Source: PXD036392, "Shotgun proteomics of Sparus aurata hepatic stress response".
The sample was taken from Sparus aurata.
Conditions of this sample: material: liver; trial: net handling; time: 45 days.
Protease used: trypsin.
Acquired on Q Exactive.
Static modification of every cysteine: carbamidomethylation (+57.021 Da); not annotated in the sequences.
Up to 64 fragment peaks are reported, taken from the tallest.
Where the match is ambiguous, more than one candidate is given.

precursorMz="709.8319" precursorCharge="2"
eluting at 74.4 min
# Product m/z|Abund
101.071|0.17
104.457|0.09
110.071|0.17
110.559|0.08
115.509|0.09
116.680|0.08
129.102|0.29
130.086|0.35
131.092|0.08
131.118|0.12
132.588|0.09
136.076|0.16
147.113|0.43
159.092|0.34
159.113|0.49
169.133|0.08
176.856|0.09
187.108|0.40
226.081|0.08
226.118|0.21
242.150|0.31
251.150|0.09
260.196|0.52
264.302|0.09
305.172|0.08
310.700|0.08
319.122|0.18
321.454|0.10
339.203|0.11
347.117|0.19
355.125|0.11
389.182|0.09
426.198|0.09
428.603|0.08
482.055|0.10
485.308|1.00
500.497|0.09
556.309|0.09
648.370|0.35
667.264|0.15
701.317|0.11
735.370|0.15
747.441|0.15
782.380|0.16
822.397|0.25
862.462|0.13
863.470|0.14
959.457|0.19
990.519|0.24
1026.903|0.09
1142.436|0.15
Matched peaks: y1 +K at 147.11, y2 +L at 260.20, y6 at 735.37, y7 +S at 822.40, y8 +H at 959.46, b2 +WC at 347.12, y1-H2O at 129.10, y1-NH3 at 130.09, a2 at 319.12, p-NH3 2+ at 701.32, immonium H at 110.07, immonium W at 159.09
Candidates:
1) WCLHSICSDLK | 99%
Calculated mass: 1417.6482 Da
Explained intensity: 33%
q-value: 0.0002
Species: Sparus aurata
Measured neutral mass: 1417.649 Da